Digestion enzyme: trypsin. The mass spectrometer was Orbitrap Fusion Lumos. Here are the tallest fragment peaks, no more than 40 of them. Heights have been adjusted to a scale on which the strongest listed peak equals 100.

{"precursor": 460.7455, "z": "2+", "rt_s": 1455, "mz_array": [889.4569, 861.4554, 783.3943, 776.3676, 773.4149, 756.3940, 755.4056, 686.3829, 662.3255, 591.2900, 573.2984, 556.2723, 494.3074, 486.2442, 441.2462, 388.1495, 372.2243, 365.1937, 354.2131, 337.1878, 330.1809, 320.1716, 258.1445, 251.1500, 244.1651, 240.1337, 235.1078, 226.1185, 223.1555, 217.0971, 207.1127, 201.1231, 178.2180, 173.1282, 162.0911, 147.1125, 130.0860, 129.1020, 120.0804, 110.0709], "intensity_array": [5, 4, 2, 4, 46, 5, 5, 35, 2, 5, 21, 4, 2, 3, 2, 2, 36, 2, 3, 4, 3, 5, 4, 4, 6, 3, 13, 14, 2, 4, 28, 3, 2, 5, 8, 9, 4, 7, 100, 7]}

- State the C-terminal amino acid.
  Residue: lysine (K).

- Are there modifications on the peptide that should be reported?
  No, there is none to report.

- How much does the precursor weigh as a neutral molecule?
  With 1.00728 as the proton mass, (m/z − 1.00728) × 2 = 919.476 Da.

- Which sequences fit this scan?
  FSLNSPQK - 99%

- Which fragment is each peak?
  120.0804 F immonium; 773.4149 y7; 372.2243 y3; 686.3829 y6; 207.1127 a2; 573.2984 y5; 226.1185 int. PQ; 235.1078 b2; 147.1125 y1; 129.1020 y1-H2O; 756.3940 y7-NH3; 173.1282 int. SL-CO; 755.4056 y7-H2O; 556.2723 y5-NH3; 130.0860 y1-NH3; 217.0971 b2-H2O; 258.1445 y2-NH3; 330.1809 b3-H2O; 201.1231 int. SL; 354.2131 y3-H2O; 441.2462 y4-H2O

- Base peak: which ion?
  m/z 120.0804, ion F immonium, the immonium ion of phenylalanine.